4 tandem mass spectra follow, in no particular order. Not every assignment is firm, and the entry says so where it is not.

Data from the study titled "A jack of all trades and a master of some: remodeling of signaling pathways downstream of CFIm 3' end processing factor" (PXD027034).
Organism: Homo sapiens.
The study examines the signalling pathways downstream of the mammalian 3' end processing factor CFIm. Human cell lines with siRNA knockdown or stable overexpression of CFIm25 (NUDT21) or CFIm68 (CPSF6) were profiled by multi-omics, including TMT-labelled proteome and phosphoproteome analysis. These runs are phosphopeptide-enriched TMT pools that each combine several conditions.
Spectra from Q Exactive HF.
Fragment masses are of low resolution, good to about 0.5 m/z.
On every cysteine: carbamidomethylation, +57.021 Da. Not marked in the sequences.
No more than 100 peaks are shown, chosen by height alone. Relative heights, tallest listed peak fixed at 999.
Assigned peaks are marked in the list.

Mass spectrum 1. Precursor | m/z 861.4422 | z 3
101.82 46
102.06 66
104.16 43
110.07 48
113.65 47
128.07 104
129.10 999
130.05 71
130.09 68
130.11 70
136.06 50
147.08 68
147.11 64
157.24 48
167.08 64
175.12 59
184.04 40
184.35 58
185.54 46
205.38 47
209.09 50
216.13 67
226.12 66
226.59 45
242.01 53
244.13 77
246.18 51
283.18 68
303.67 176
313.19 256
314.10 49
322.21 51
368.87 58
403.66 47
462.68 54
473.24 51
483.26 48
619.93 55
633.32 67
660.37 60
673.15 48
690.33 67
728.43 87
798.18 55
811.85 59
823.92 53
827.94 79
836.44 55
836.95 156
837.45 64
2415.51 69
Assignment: not identified
Measured neutral mass: 2581.305 Da

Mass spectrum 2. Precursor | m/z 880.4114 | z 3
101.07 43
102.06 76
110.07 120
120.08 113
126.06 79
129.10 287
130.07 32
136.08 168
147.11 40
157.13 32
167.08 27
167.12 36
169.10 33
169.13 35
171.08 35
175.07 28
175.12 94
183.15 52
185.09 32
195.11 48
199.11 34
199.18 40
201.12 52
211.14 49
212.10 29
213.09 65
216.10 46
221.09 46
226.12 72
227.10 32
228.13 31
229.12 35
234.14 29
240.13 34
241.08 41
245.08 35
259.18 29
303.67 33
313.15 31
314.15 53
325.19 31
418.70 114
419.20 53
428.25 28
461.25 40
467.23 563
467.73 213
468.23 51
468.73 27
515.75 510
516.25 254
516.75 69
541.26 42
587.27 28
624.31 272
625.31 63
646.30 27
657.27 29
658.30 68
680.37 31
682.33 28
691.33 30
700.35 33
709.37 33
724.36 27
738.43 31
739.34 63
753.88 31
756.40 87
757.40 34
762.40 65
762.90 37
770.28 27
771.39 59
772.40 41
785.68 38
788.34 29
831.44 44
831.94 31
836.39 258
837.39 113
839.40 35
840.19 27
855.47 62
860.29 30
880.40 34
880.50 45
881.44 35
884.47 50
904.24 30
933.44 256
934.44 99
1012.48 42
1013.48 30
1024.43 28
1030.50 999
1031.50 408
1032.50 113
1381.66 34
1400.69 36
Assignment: not identified
Measured neutral mass: 2638.212 Da

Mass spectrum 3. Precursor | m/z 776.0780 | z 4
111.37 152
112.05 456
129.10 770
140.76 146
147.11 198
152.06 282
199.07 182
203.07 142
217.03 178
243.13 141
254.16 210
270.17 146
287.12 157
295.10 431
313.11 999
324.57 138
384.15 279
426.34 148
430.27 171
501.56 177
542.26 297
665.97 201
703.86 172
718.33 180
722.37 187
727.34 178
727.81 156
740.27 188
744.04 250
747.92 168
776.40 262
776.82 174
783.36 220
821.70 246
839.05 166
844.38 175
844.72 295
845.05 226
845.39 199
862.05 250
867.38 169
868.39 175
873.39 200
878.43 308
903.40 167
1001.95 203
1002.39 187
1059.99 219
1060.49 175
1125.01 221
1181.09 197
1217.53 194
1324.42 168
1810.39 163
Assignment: no confident match
Measured neutral mass: 3100.283 Da

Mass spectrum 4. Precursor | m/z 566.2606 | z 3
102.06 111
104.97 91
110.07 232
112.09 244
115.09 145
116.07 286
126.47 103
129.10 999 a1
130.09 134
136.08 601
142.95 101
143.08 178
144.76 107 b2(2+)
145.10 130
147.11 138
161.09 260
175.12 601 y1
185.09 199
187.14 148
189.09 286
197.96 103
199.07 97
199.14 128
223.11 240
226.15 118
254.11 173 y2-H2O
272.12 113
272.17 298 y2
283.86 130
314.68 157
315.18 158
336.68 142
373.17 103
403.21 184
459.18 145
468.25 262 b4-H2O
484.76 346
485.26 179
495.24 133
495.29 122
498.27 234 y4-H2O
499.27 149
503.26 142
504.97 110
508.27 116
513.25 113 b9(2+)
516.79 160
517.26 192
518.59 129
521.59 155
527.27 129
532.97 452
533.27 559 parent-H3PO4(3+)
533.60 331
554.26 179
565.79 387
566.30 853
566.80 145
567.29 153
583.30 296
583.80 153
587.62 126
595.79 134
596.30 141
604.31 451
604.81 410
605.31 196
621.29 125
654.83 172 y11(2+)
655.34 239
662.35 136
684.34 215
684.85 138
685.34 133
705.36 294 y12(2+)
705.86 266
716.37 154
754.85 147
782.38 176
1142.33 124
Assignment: RMTPGGT[Phospho]DERFPPR
Conf.: very likely, 85%
Lower-ranked matches: RMT[Phospho]PGGTDERFPPR (long shot, 10%)
PTMs: phosphorylation on T7; Error: +2.8 ppm; Measured neutral mass: 1695.760 Da